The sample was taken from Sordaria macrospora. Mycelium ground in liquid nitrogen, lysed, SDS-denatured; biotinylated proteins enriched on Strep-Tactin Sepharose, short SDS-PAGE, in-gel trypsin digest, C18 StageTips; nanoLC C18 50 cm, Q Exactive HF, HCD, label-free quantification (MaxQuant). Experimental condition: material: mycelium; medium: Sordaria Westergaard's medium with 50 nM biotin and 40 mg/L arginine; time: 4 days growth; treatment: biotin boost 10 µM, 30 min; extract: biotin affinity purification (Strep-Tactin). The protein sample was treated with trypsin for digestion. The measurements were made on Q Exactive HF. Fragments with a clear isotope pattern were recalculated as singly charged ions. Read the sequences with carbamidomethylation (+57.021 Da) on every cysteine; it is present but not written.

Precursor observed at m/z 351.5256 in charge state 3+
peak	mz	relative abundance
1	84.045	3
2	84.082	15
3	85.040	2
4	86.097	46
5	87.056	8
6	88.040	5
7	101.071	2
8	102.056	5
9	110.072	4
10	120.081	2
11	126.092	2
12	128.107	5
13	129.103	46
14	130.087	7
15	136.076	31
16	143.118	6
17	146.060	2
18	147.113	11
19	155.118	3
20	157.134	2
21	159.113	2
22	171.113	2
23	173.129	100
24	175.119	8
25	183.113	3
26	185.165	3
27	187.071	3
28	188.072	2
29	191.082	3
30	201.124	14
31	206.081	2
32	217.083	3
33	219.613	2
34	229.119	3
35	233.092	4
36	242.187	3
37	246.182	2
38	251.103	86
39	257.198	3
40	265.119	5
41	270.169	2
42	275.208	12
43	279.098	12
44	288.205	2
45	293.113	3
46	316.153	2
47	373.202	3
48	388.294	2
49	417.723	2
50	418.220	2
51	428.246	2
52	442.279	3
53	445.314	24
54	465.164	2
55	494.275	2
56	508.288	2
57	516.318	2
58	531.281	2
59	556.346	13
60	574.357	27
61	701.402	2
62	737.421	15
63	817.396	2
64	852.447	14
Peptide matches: {"SLDYEGLKK": "99%"}
Mods: none
Elemental formula: C47H77N11O16
Monoisotopic mass: 1051.5550 Da
Precursor error: -0.0 ppm
From protein: Catalase-peroxidase (katG, A0A8S8ZXI8)
Neutral mass: 1051.555 Da
Assigned peaks: 173.129 a2, 251.103 internal DY-CO, 86.097 imm L/I, 129.103 y1-H2O, 136.076 imm Y, 574.357 y5, 445.314 y4, 737.421 y6, 84.082 imm K-NH3, 852.447 y7, 201.124 b2, 556.346 y5-H2O, 275.208 y2, 279.098 internal DY, 147.113 y1, 130.087 y1-NH3, 143.118 internal GL-CO, 265.119 internal YE-CO, 88.040 imm D, 102.056 imm E, 242.187 internal LK, 229.119 internal LD, 84.045 imm E-H2O, 187.071 internal EG, 257.198 y2-H2O, 183.113 b2-H2O, 293.113 internal YE, 465.164 internal DYEG, 388.294 y3, 316.153 b3, 171.113 internal GL, 417.723 y7-H2O++